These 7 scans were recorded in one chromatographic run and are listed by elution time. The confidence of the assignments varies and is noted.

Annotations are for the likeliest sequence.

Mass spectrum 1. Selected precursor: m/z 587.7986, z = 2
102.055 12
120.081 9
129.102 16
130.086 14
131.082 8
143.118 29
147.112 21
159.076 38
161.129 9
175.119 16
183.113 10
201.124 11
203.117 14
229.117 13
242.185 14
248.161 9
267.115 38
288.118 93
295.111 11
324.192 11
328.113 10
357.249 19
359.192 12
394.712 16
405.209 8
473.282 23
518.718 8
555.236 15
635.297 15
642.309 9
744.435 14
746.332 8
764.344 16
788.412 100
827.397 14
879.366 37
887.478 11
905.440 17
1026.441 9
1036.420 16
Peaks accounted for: y1 +K = 147.112, y7 = 788.412, y7++ = 394.712, y8 +V = 887.478, b2 +TG = 159.076, b3 +E = 288.118, y1-H2O = 129.102, y1-NH3 = 130.086, a2 = 131.082, int. PTESQV = 642.309, immonium E = 102.055
Proposed sequence: TGEVPTESQVK
How sure: fair
Other contenders: none found

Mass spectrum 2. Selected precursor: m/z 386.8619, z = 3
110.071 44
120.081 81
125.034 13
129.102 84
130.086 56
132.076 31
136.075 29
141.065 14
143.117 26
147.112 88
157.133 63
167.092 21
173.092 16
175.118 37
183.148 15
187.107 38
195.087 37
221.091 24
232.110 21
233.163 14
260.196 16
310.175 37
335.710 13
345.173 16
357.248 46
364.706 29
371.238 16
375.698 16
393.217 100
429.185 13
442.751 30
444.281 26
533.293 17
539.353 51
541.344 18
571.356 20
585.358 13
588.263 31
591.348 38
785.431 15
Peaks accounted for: y1 +K = 147.112, y2 +L = 260.196, y3 +P = 357.248, y4 +S = 444.281, y5 +F = 591.348, y6++ +H = 364.706, y7 +G = 785.431, y7++ = 393.217, y8++ +V = 442.751, y1-H2O = 129.102, y1-NH3 = 130.086, int. GH-CO = 167.092, int. GH = 195.087, int. GHFS = 429.185, immonium H = 110.071, immonium F = 120.081
Proposed sequence: NC[Carbamidomethyl]VGHFSPLK
How sure: firm
Other contenders: none found
Mods: carbamidomethylation on C2
Molecular formula: C51H79N15O14S
Bonds covered: 8 of 9
Termini: one end was not made by the enzyme
Residues the ladder does not order: N1-C2

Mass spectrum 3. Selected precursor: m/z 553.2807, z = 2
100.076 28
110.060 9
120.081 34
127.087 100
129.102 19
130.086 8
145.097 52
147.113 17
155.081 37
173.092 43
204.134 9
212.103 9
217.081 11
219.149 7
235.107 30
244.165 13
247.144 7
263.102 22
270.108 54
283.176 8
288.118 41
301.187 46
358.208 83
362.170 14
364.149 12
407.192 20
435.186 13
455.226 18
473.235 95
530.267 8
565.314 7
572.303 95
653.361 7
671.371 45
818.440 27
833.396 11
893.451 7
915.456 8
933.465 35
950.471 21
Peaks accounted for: y1 +K = 147.113, y2 +G = 204.134, y3 +P = 301.187, y4 +G = 358.208, y5 +N[Deamidated] = 473.235, y6 +V = 572.303, y7 +V = 671.371, y8 +F = 818.440, y9 +D = 933.465, b2 +AT = 173.092, b3 +D = 288.118, b4 +F = 435.186, y1-H2O = 129.102, y1-NH3 = 130.086, y3-H2O = 283.176, y9-H2O = 915.456, b2-H2O = 155.081, b3-H2O = 270.108, a2 = 145.097, a4 = 407.192, int. GPG = 212.103, int. TD = 217.081, int. FV-CO = 219.149, int. DF-CO = 235.107, int. FV = 247.144, int. DF = 263.102, int. DFV = 362.170, int. TDF = 364.149, immonium F = 120.081
Proposed sequence: ATDFVVN[Deamidated]GPGK
How sure: firm
Other contenders: none found
Mods: deamidation on N7
Molecular formula: C49H76N12O17
Bonds covered: 9 of 10
Residues the ladder does not order: A1-T2

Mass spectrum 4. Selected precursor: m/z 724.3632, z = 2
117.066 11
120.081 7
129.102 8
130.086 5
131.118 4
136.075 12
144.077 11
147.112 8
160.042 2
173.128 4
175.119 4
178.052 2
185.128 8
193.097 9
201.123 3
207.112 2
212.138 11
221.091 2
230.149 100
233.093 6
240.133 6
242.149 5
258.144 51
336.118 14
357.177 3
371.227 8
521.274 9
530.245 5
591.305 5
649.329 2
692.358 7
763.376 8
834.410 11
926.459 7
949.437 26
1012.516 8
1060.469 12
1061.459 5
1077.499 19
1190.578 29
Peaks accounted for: y1 +K = 147.112, y4 +C[Carbamidomethyl]TI = 521.274, y5 +Q = 649.329, y6 +N = 763.376, y7 +A = 834.410, y8 +D = 949.437, y9 +Q = 1077.499, y10 +I = 1190.578, b2 +[Carbamidomethyl]-SI = 258.144, b3 +I = 371.227, y1-H2O = 129.102, y1-NH3 = 130.086, y9-NH3 = 1060.469, y9-H2O++ = 530.245, b2-H2O = 240.133, a1 = 117.066, a2 = 230.149, int. IQ = 242.149, int. IQD = 357.177
Proposed sequence: [Carbamidomethyl]-SIIQDANQC[Carbamidomethyl]TIK
How sure: fair
Other contenders: none found

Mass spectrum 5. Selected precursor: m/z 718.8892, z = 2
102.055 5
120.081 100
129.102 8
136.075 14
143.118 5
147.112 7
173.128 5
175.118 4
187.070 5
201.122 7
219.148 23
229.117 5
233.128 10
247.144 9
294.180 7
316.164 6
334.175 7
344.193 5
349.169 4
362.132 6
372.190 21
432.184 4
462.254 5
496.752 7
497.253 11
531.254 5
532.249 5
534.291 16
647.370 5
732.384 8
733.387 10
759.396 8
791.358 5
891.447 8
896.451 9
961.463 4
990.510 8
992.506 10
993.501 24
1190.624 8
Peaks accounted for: y1 +K = 147.112, y2 +F = 294.180, y4 +PE[Methyl] = 534.291, y5 +L = 647.370, y7 +ED = 891.447, y8 +V = 990.510, y10 +SI = 1190.624, b2 +FV = 247.144, b3 +S = 334.175, y1-H2O = 129.102, b3-H2O = 316.164, a2 = 219.148, int. SI-CO = 173.128, int. SI = 201.122, int. VE = 229.117, immonium E = 102.055, immonium F = 120.081
Proposed sequence: FVSIVEDLPE[Methyl]FK
How sure: good
Other contenders: none found
Mods: methylation on E10
Molecular formula: C69H105N13O20
Bonds covered: 8 of 11
Residues the ladder does not order: F1-V2, E6-D7, P9-E10

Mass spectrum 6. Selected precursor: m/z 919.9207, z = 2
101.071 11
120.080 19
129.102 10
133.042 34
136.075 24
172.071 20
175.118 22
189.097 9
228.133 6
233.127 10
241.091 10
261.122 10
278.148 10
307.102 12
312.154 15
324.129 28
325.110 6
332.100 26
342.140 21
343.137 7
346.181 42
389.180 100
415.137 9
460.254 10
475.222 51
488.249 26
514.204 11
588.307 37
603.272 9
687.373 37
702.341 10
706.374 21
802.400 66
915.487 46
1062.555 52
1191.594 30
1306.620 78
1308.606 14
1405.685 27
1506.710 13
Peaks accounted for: y1 +R = 175.118, y3 +GN = 346.181, y4 +E = 475.222, y5 +I = 588.307, y6 +V = 687.373, y7 +D = 802.400, y8 +I = 915.487, y9 +F = 1062.555, y10 +E = 1191.594, y11 +D = 1306.620, y12 +V = 1405.685, b2 +GN = 172.071, b3 +C[Carbamidomethyl] = 332.100, b4-H2O = 415.137, b5-H2O = 514.204, immonium F = 120.080, immonium C(cam) = 133.042
Proposed sequence: GNC[Carbamidomethyl]TVDEFIDVIEGNR picked at isotope +1
How sure: firm
Other contenders: none found
Mods: carbamidomethylation on C3
Molecular formula: C76H120N22O29S
Bonds covered: 13 of 15
Residues the ladder does not order: G1-N2, G14-N15

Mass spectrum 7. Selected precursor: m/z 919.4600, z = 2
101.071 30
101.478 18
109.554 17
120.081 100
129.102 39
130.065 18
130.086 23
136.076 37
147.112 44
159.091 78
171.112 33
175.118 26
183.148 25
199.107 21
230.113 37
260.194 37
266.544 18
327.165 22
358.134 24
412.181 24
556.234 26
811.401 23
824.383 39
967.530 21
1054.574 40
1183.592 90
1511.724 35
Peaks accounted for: y1 +K = 147.112, y2 +L = 260.194, y7 = 967.530, y8 +S = 1054.574, y9 +E = 1183.592, y12 +NDV = 1511.724, b2 +PT = 199.107, b3 +Q = 327.165, b5 +ND = 556.234, y1-H2O = 129.102, y1-NH3 = 130.086, y13-H2O++ = 811.401, a2 = 171.112, int. TQ = 230.113, int. QND = 358.134, immonium Q = 101.071, immonium F = 120.081, immonium W = 159.091
Proposed sequence: PTQNDVESFFNWILK
How sure: firm
Other contenders: none found
Mods: none
Molecular formula: C86H124N20O25
Bonds covered: 8 of 14
Residues the ladder does not order: P1-T2, N4-D5, F9-I13

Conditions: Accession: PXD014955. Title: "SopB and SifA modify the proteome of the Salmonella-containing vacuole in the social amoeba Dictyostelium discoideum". Species in the dataset: Dictyostelium discoideum and Salmonella enterica subsp. enterica serovar Typhimurium str. 14028S. Recorded for this sample: fraction: gel slice 6. The protease used was trypsin. Recorded with HCD fragmentation (instrument: Q Exactive).